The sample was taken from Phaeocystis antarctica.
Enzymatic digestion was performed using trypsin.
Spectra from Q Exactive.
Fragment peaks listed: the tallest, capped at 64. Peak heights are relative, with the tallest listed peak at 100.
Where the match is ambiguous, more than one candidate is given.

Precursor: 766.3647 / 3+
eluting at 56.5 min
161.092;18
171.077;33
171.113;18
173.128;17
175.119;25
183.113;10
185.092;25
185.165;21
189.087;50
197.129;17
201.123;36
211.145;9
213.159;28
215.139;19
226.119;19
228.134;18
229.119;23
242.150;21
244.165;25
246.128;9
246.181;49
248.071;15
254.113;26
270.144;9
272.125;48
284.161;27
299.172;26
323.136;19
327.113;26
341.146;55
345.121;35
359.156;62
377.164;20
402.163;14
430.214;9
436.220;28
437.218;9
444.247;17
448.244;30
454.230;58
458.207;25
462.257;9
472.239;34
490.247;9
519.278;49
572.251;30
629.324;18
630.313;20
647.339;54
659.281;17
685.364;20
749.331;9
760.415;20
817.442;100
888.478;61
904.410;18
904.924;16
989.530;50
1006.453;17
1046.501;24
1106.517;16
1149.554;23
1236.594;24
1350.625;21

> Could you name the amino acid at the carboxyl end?
It is lysine (K).

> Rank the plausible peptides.
STTSLPSC[+57.0215]LNSC[+57.0215]TAGIQASDVK
Estimated probability: 99%
Next best: none close

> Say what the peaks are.
- 817.442: y_8
- 359.156: b_4-H2O
- 888.478: y_9
- 647.339: y_6
- 189.087: b_2
- 989.530: y_10
- 246.181: y_2
- 519.278: y_5
- 272.125: b_3-H2O
- 201.123: int SL
- 345.121: int PSC[+57.0215]
- 472.239: b_5-H2O
- 171.077: b_2-H2O
- 572.251: int PSC[+57.0215]LN
- 448.244: y_4
- 299.172: int GIQ
- 327.113: int PSC[+57.0215]-H2O
- 458.207: int LPSC[+57.0215]
- 185.092: int PS
- 1236.594: y_12
- 1046.501: y_20-NH3 2+
- 1149.554: y_11
- 242.150: int IQ
- 1350.625: y_13
- 630.313: y_6-NH3
- 377.164: b_4
- 760.415: y_7
- 629.324: y_6-H2O
- 228.134: int LN
- 161.092: a_2
- 904.410: y_17 2+
- 171.113: int GI
- 173.128: int SL-CO
- 659.281: int PSC[+57.0215]LNS
- 248.071: int SC[+57.0215]
- 402.163: int QASD
- 183.113: int SL-H2O
- 490.247: b_5
- 462.257: a_5
- 211.145: int LP

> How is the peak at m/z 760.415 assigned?
The ion y_7 accounts for m/z 760.415: the last 7 residues (IQASDVK), charge 1+.